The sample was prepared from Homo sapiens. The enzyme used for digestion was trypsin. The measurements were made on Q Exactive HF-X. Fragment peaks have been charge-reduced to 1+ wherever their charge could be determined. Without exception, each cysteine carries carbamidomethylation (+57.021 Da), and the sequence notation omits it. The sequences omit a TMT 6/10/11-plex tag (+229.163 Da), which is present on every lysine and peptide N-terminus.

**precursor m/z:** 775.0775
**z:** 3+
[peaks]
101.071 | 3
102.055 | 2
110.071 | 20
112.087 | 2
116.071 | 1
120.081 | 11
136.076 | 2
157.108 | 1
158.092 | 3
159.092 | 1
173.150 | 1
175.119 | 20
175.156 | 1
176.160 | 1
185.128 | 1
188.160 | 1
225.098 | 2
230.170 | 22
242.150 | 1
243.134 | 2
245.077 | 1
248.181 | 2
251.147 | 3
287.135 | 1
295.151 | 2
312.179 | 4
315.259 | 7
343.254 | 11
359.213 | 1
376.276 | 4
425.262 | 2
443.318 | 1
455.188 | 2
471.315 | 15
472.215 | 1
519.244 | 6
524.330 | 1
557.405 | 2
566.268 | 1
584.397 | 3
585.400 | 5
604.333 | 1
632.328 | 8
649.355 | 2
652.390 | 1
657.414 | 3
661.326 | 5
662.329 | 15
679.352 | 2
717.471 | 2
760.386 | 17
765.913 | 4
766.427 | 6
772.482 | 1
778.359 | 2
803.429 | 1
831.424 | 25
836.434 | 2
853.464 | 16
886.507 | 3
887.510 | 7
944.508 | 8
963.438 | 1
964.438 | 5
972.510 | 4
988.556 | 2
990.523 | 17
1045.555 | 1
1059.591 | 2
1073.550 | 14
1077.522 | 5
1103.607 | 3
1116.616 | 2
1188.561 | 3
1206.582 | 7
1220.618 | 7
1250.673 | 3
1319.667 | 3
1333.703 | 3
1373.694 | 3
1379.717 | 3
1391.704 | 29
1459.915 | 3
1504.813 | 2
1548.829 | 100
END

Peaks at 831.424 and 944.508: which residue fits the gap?
The match is leucine or isoleucine (L/I): gap 113.084, residue mass 113.084.

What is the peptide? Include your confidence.
ECLQALEFLHSNQVIHR (99%)

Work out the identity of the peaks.
Q immonium	101.071
E immonium	102.055
H immonium	110.071
R-NH3 immonium	112.087
F immonium	120.081
y1-H2O	157.108
y1-NH3	158.092
y1	175.119
tag ion	230.170
y2-NH3	295.151
y2	312.179
b1	359.213
y3	425.262
b2	519.244
y4	524.330
a3	604.333
b3	632.328
y5	652.390
b4	760.386
y6	766.427
a5	803.429
b5	831.424
y7	853.464
b6	944.508
y8-H2O	972.510
y8	990.523
a7	1045.555
b7	1073.550
y9	1103.607
b8	1220.618
y10	1250.673
b9	1333.703
y11	1379.717

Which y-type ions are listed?
y1, y2, y3, y4, y5, y6, y7, y8, y9, y10 and y11.